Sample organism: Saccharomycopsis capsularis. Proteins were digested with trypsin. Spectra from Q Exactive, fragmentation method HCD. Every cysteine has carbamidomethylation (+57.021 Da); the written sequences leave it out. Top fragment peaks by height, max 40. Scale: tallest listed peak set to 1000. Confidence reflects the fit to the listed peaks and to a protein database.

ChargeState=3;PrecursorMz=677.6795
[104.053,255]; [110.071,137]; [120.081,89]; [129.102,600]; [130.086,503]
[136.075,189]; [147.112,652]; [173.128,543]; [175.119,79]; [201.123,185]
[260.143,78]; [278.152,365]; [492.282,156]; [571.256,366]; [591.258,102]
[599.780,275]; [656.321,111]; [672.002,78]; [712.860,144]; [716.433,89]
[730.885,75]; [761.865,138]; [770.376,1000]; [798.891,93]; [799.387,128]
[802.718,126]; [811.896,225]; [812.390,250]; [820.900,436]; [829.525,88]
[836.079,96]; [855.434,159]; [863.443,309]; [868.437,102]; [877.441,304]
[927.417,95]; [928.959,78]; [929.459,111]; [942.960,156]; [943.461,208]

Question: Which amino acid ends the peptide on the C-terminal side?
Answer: Lysine, written K.

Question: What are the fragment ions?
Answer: y1 at 147.112; y2 at 278.152; y4 at 492.282; y12²⁺ at 730.885; b5 at 571.256; b8 at 927.417; b10²⁺ at 599.780; b11²⁺ at 656.321; b12²⁺ at 712.860; b13²⁺ at 770.376; b14²⁺ at 820.900; b15²⁺ at 877.441; b16²⁺ at 942.960; y1-H2O at 129.102; y1-NH3 at 130.086; y2-H2O at 260.143; y16-H2O²⁺ at 928.959; y16-NH3²⁺ at 929.459; b13-NH3²⁺ at 761.865; b14-H2O²⁺ at 811.896; b15-H2O²⁺ at 868.437; precursor-NH3³⁺ at 672.002; immonium M at 104.053; b16²⁺ 13C at 943.461

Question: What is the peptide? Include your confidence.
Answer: RANNDIQDRDLIDTLMK
Certainty: 99%

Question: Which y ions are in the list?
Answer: y1, y2, y4 and y12.

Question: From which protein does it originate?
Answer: sterol 14alpha-demethylase (DASC09_039940, A0AAV5QPJ8, Saccharomycopsis crataegensis), residues 270 to 286.

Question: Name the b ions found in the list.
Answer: b5, b8, b10, b11, b12, b13, b14, b15 and b16.